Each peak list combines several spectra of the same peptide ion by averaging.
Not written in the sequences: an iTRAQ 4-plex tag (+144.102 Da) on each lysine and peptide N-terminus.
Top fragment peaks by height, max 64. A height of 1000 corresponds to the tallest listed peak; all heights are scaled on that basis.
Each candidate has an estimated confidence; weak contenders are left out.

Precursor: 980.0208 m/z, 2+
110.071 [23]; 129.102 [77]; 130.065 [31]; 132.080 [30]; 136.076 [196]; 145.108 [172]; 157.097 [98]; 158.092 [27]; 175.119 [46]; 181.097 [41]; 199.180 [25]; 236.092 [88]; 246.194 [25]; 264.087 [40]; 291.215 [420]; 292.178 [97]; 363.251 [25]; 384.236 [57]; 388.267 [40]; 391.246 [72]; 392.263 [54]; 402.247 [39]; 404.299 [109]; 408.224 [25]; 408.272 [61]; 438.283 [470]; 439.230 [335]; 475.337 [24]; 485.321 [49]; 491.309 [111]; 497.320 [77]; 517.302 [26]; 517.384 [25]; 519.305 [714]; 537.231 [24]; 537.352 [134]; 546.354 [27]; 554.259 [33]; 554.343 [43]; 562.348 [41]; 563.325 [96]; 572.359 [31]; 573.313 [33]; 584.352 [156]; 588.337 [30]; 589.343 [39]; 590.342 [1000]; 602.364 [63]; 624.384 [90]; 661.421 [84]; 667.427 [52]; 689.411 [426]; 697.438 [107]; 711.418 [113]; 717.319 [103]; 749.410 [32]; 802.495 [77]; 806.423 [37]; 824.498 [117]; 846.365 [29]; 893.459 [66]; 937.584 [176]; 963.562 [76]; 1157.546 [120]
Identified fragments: {"175.119": "y1 +R", "439.230": "y3 +YT", "554.259": "y4 +D", "717.319": "y5 +Y", "846.365": "y6 +E", "1157.546": "y9 +PTI", "292.178": "b1 +F", "391.246": "b2 +V", "519.305": "b3 +Q", "590.342": "b4 +A", "689.411": "b5 +V", "802.495": "b6 +I", "158.092": "y1-17", "537.231": "y4-17", "573.313": "b4-17", "363.251": "a2", "491.309": "a3", "562.348": "a4", "661.421": "a5", "136.076": "Imm-Y", "145.108": "whole tag"}
Call: FVQAVIPTIEYDYTR [confident, 99%]
PTMs: only the fixed ones | Stretches of unproven order: P7-I9, Y13-T14

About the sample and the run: The origin of the sample is Plasmodium falciparum. Spectra were acquired by HCD fragmentation.